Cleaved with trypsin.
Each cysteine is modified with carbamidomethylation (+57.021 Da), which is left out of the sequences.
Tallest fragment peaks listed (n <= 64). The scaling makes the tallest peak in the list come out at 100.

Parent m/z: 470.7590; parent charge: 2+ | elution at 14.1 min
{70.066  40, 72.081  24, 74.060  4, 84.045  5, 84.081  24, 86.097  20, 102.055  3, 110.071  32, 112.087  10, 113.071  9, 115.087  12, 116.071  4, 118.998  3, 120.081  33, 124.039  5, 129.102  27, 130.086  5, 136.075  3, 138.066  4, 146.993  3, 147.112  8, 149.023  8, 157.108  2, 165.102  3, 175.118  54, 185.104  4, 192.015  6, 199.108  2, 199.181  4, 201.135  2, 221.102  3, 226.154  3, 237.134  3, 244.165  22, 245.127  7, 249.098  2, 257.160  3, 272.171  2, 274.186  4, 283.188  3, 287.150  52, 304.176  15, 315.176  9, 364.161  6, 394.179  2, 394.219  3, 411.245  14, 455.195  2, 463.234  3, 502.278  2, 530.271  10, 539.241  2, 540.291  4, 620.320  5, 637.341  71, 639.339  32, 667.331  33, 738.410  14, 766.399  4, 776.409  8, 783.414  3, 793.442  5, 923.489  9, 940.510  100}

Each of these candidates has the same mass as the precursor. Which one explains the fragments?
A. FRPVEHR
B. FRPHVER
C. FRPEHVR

FRPEHVR, candidate C. The b and y ion matches total 7 for A, 6 for B and 10 for C.

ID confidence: 99%
Ion assignments:
ion	m/z
parent	940.510
y5	637.341
y1	175.118
b2-NH3	287.150
imm(P)	70.066
b5	667.331
imm(F)	120.081
imm(H)	110.071
a5	639.339
imm(V)	72.081
b2	304.176
y3	411.245
imm(R-NH3)	112.087
b4	530.271
y6-NH3	776.409
internal PEH	364.161
imm(E-H2O)	84.045
y6	793.442
y5-NH3	620.320
y4	540.291
b6	766.399
y2	274.186
internal HV	237.134
y2-NH3	257.160
y3-NH3	394.219
imm(E)	102.055
a4	502.278
y1-H2O	157.108